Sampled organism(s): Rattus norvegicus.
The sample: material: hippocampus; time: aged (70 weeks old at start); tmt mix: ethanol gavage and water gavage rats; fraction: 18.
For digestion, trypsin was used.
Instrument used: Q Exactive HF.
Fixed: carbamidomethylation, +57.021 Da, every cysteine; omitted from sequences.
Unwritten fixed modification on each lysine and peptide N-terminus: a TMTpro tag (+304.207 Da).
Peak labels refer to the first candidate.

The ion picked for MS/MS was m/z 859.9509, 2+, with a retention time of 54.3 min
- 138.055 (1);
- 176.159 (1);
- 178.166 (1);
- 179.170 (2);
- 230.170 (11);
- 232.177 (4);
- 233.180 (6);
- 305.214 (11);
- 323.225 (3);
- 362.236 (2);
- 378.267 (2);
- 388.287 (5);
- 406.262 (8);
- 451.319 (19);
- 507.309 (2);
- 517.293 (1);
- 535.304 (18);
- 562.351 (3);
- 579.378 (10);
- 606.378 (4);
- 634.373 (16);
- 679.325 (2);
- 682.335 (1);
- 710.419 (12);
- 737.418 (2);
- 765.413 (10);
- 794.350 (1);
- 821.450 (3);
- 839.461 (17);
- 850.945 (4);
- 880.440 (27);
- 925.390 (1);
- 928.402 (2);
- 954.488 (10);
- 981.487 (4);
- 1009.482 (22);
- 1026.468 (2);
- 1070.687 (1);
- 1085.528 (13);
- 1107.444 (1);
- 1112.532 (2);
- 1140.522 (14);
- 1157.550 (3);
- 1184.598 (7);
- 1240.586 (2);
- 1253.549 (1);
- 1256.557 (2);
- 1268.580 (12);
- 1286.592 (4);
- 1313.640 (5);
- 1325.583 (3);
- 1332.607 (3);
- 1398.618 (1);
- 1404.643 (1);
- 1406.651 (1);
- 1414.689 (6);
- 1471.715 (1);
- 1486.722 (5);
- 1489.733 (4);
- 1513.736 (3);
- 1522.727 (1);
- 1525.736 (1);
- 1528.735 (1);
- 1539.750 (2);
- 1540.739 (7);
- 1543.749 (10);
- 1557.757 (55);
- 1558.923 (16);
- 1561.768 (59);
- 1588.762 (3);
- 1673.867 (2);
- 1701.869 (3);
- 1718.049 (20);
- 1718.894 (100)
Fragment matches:
451.319,y(1)+ +K
579.378,y(2)+ +Q
710.419,y(3)+ +M
839.461,y(4)+ +E
954.488,y(5)+ +D
1085.528,y(6)+ +M
1184.598,y(7)+ +V
1313.640,y(8)+ +E
406.262,b(1)+ +T
535.304,b(2)+ +E
634.373,b(3)+ +V
765.413,b(4)+ +M
880.440,b(5)+ +D
1009.482,b(6)+ +E
1140.522,b(7)+ +M
1268.580,b(8)+ +Q
562.351,y(2)-NH3+
821.450,y(4)-H2O+
517.293,b(2)-H2O+
378.267,a(1)+
507.309,a(2)+
606.378,a(3)+
737.418,a(4)+
981.487,a(6)+
1112.532,a(7)+
1240.586,a(8)+
850.945,parent-H2O++
1718.894,parent+
305.214,whole tag
Matches: {"TEVMDEMQK": "99%"}
PTMs: only the fixed ones
Calculated mass: 1717.8876 Da
Mass error: -0.2 ppm
Explained intensity: 58%
Bond coverage: 8 of 8
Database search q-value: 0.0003
Measured neutral mass: 1717.887 Da
Order taken from the database: none